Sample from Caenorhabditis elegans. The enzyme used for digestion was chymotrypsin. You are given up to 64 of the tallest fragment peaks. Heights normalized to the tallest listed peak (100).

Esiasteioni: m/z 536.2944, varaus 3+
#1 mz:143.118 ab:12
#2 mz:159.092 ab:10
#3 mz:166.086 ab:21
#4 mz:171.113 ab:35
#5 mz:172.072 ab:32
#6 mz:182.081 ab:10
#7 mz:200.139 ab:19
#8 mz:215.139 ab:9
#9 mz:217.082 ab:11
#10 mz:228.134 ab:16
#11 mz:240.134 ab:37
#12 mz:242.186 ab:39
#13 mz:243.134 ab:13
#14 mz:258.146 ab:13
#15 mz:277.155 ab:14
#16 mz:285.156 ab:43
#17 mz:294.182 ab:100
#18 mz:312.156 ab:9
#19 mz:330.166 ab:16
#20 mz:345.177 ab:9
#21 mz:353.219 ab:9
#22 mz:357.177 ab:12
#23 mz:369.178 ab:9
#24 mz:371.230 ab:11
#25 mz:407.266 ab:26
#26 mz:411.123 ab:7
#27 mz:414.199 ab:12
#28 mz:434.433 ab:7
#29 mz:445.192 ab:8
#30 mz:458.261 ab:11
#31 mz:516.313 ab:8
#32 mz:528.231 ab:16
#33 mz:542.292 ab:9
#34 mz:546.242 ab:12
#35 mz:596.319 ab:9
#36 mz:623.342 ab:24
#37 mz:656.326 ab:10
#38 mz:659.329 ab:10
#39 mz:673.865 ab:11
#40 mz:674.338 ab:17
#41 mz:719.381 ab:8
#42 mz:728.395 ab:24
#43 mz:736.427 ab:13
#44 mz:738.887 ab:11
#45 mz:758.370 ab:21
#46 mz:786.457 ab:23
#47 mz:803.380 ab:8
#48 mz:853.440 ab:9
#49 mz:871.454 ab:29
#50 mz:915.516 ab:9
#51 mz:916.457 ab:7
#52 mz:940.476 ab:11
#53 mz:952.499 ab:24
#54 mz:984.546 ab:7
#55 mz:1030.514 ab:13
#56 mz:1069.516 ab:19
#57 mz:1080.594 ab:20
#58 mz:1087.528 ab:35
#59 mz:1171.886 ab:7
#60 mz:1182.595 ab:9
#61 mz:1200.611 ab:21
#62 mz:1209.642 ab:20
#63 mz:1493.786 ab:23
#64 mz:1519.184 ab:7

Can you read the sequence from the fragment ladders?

Precursor neutral mass is 1605.861 Da (m/z 536.2944, charge state 3+).

y ladder from the C-terminus, baseline water + proton = 19.018:
y1 166.086: +147.068 = F
y2 294.182: +128.096 = K
y3 407.266: +113.084 = L/I
y5 623.342: +216.076 = a gap, perhaps D + T, or E + S
y6 736.427: +113.085 = L/I
y8 952.499: +216.072 = a gap, perhaps D + T, or E + S
y9 1080.594: +128.095 = K
y10 1209.642: +129.048 = E
y? 1493.786: +284.144 = a gap, perhaps F + H, or Q + R
Going from the last y ion to the whole peptide (MH+): 113.08 = L/I

Reading from the N-terminal end, the b series starts at a proton (1.007):
b2 171.113: +170.106 = a gap, perhaps A + V, or G + L/I
b3 285.156: +114.043 = N
b? 871.454: +586.298 = a stretch that the mass alone does not identify
b? 984.546: +113.092 = L/I
b? 1200.611: +216.065 = a gap, perhaps D + T, or E + S
MH+ minus water minus the last b ion: 388.25 = a stretch that the mass alone does not identify

Given the precursor mass, the b ion at 171.113 and the y ion at 1493.786 break bonds that are 57.02 apart: G
Given the precursor mass, the b ion at 285.156 and the y ion at 1209.642 break bonds that are 113.08 apart: L/I

From these steps alone: LGNLEK(216.072 Da)L(216.065 Da)LKF. L = Leu or Ile.

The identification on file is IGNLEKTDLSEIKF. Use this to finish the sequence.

216.072: TD, 216.075 by calculation
216.065: SE, 216.075 by calculation
The peptide's calculated mass is 1605.861 Da.

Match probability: 99%
Annotation: 166.086 (y1 +F) | 294.182 (y2 +K) | 407.266 (y3 +I) | 623.342 (y5 +SE) | 736.427 (y6 +L) | 952.499 (y8 +TD) | 1080.594 (y9 +K) | 1209.642 (y10 +E) | 1493.786 (y13 +GNL) | 171.113 (b2 +IG) | 285.156 (b3 +N) | 871.454 (b8) | 984.546 (b9 +L) | 1200.611 (b11 +SE) | 277.155 (y2-NH3) | 596.319 (y10-H2O 2+) | 738.887 (y13-NH3 2+) | 853.440 (b8-H2O) | 1182.595 (b11-H2O) | 143.118 (a2) | 172.072 (int(GN)) | 200.139 (int(NL-CO)) | 215.139 (int(LE-CO)) | 217.082 (int(TD)) | 228.134 (int(NL)) | 240.134 (int(EK-H2O)) | 242.186 (int(IK)) | 243.134 (int(LE)) | 258.146 (int(EK)) | 312.156 (int(TDL-H2O)) | 330.166 (int(TDL)) | 345.177 (int(KTD)) | 353.219 (int(LEK-H2O)) | 357.177 (int(NLE)) | 371.230 (int(LEK)) | 414.199 (int(GNLE)) | 445.192 (int(DLSE)) | 458.261 (int(KTDL))